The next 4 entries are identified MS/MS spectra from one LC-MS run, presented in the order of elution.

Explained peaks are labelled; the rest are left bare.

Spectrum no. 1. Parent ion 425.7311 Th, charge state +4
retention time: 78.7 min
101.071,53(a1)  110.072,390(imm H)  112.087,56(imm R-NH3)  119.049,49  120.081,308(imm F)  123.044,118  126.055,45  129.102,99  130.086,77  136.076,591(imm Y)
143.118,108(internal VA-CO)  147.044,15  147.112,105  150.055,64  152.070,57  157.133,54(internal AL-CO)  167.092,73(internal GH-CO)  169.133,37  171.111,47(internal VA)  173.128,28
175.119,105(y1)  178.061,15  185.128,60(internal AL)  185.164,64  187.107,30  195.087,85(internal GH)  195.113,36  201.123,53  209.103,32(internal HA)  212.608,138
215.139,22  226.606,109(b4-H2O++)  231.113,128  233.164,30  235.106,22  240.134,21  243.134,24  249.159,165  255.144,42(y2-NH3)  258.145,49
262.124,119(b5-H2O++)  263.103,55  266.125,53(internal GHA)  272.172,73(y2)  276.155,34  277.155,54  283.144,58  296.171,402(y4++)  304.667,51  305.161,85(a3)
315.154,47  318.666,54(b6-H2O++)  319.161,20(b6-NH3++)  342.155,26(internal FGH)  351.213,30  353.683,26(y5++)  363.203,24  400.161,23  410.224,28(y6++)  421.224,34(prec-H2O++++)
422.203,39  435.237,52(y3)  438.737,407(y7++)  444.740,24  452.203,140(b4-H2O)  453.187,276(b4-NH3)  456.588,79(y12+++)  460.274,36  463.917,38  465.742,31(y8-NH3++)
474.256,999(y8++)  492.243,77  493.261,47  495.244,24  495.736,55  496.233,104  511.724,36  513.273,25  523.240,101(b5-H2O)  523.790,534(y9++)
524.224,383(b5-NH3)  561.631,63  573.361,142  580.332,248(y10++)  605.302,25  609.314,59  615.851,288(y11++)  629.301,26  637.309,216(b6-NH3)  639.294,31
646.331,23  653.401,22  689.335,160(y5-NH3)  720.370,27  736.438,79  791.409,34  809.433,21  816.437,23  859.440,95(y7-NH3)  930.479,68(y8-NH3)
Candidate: QFGHALVAGIDRYPR
Estimated confidence: 99%
Other contenders: -
Modifications: none

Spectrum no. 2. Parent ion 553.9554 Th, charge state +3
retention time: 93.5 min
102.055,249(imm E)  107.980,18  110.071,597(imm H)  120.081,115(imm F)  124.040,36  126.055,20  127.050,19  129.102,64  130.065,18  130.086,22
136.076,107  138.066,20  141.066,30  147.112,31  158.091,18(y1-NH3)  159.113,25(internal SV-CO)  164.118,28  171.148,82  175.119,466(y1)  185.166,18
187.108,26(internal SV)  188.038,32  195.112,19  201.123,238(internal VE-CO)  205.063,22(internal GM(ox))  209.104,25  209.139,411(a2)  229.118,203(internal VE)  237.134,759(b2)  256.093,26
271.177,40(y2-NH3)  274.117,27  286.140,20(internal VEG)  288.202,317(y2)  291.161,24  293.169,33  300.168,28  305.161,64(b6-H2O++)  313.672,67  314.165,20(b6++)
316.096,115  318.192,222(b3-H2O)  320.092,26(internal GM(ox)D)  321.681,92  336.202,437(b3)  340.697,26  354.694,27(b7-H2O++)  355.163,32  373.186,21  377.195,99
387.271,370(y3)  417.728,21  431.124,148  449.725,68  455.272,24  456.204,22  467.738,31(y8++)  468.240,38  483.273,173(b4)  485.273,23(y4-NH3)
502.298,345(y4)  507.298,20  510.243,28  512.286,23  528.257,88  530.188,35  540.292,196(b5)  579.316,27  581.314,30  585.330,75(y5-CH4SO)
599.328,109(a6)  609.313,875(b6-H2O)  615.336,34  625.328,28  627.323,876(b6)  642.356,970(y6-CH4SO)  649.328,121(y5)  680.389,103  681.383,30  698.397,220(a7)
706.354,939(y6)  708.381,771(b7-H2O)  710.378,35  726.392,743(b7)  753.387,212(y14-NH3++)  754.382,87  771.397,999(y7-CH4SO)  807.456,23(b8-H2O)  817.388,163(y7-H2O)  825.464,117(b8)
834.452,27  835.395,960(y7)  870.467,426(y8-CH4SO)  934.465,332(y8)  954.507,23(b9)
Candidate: HVVFGSVVEGM(ox)DVIR
Estimated confidence: 99%
Other contenders: -
Modifications: oxidation on M11

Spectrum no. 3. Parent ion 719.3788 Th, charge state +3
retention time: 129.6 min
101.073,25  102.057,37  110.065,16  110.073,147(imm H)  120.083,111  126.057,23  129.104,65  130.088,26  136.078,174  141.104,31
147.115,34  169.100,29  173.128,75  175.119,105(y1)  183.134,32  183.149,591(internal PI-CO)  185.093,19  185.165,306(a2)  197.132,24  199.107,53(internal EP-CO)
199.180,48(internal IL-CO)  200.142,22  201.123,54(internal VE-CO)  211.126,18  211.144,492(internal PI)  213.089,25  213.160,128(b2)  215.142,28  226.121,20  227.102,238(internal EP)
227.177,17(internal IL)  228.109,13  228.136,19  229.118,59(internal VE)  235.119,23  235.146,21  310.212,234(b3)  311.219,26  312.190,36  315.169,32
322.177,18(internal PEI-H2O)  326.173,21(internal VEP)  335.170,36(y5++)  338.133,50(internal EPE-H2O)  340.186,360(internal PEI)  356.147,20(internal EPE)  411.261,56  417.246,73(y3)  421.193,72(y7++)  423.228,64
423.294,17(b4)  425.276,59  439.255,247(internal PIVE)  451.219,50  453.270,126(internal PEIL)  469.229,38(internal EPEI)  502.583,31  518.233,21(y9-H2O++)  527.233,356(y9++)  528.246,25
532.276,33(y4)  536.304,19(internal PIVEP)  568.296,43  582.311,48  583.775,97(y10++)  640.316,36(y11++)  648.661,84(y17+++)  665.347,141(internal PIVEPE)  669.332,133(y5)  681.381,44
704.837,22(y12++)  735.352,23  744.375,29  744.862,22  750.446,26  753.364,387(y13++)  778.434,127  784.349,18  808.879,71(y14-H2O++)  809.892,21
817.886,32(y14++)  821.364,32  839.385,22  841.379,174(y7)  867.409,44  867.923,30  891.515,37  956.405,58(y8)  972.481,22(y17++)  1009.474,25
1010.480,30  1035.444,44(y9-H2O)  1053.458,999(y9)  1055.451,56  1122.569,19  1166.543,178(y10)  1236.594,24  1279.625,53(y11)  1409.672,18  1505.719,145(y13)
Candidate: IVPIVEPEILPDGDHDLER
Estimated confidence: 99%
Other contenders: -
Modifications: none | Organism: Aedes aegypti

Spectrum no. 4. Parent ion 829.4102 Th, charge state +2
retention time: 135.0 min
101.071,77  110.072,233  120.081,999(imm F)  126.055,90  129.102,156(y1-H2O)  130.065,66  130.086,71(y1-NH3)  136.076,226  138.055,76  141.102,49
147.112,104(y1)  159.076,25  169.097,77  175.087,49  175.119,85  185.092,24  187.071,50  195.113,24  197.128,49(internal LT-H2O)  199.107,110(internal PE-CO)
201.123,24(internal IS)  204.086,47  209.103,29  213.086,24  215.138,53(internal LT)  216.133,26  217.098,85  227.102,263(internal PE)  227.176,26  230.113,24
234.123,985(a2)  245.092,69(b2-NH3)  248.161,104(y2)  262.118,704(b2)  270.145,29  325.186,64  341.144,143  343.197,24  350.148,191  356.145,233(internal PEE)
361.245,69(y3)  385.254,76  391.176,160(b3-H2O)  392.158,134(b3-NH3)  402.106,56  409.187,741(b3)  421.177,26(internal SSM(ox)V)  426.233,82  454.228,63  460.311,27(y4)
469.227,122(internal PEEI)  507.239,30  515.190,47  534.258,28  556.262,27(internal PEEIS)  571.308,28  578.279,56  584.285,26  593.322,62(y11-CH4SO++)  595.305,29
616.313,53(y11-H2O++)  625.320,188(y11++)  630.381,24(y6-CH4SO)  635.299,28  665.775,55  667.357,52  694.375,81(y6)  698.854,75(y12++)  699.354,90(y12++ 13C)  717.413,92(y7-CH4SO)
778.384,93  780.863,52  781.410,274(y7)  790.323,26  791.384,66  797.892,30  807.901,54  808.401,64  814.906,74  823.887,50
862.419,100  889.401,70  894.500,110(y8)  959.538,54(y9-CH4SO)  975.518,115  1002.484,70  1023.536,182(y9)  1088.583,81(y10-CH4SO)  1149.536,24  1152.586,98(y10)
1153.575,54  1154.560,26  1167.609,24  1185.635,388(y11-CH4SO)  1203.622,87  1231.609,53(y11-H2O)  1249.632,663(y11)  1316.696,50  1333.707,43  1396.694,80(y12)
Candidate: NFFPEEISSM(ox)VLTK
Estimated confidence: 99%
Other contenders: -
Modifications: oxidation on M10 | Organism: Aedes aegypti

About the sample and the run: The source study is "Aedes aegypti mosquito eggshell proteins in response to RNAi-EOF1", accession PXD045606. The sample was taken from Aedes aegypti aegypti. Experimental condition: material: eggshell from mature ovarian follicles; extract: 6 M guanidine hydrochloride extraction, gel band; time: 4 days after blood meal. Digestion of the proteins employed trypsin. The data come from Q Exactive Plus.